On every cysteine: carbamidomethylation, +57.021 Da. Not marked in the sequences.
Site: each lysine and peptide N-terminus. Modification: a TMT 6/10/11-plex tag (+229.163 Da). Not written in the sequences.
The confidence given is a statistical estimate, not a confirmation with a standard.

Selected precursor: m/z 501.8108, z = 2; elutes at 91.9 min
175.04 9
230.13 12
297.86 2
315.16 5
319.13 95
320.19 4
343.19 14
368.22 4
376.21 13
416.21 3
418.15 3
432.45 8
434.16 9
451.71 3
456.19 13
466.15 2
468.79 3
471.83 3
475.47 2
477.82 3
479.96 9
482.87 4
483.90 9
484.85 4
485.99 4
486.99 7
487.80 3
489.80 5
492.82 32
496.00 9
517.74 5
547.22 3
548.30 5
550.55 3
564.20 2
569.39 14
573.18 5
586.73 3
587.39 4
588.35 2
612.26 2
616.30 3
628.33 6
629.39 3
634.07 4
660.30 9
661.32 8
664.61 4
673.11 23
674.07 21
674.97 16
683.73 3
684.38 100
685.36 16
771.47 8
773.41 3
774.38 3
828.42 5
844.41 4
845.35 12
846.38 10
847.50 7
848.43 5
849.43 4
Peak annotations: y1 +R 175.04, y3 +SG 319.13, y4 +N[+0.9840] 434.16, y5 +L 547.22, y6 +L 660.30, b1 +L 343.19, b2 +L 456.19, b3 +L 569.39, b4 +N[+0.9840] 684.38, b5 +S 771.47, b6 +G 828.42, y4-H2O 416.21, a1 315.16, p-H2O 2+ 492.82, b4 isotope 685.36
Proposed peptides:
1. LLLN[+0.9840]SGR	99%
Error: -0.2 ppm
Matched intensity: 54%
Bond coverage: 6 of 6
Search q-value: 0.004
Protein: Ankyrin repeat domain 29 (Ankrd29, D3YVV3)
Protein's organism: Mus musculus
Observed mass: 1001.607 Da
Order not fixed by the main ion series: none

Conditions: The sample was taken from Mus musculus. enzyme=trypsin. Mass spectrometer: Orbitrap Fusion Lumos. Fragmentation method: CID. Low-resolution MS/MS; allow 0.5 m/z on fragment masses.